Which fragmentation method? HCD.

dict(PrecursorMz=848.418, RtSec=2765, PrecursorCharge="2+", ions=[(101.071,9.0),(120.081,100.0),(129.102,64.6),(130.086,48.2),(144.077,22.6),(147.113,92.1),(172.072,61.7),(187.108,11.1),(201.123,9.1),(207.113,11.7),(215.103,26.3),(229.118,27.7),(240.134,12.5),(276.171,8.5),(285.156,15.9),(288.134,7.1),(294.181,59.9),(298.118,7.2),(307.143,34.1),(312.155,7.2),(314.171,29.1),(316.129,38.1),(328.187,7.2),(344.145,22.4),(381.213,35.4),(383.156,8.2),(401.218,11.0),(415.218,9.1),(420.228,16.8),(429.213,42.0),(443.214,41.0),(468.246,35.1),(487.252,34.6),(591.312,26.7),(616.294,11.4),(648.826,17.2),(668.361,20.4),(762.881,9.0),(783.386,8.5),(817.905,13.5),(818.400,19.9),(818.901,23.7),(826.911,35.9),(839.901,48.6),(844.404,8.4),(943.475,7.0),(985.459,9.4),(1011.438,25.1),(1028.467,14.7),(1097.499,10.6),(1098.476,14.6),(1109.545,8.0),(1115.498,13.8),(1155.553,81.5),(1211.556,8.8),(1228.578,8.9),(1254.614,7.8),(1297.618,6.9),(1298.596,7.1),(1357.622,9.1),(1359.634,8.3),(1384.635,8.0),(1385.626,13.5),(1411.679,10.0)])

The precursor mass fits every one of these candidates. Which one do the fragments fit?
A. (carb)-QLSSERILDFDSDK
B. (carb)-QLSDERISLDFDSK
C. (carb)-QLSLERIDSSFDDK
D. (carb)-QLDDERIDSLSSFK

D: (carb)-QLDDERIDSLSSFK. Matched ions (b and y): 5 for A, 5 for B, 6 for C and 15 for D.

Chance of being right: 99%
Interpreted peaks: 120.08 immonium F | 147.11 y1 | 129.10 y1-H2O | 172.07 b1 | 294.18 y2 | 839.90 parent-NH3++ | 130.09 y1-NH3 | 381.21 y3 | 468.25 y4 | 229.12 int. LD | 591.31 y10++ | 1011.44 b8-NH3 | 144.08 a1 | 344.15 int. LDD | 668.36 y6 | 648.83 y11++ | 285.16 b2 | 1028.47 b8 | 1098.48 b9-NH3 | 1115.50 b9 | 1385.63 b12-NH3 | 1411.68 y12 | 201.12 int. SL | 762.88 y13++ | 101.07 immonium Q | 1228.58 b10 | 1211.56 b10-NH3 | 783.39 y7 | 276.17 y2-H2O | 383.16 b3-NH3 | 1384.64 b12-H2O | 1298.60 b11-NH3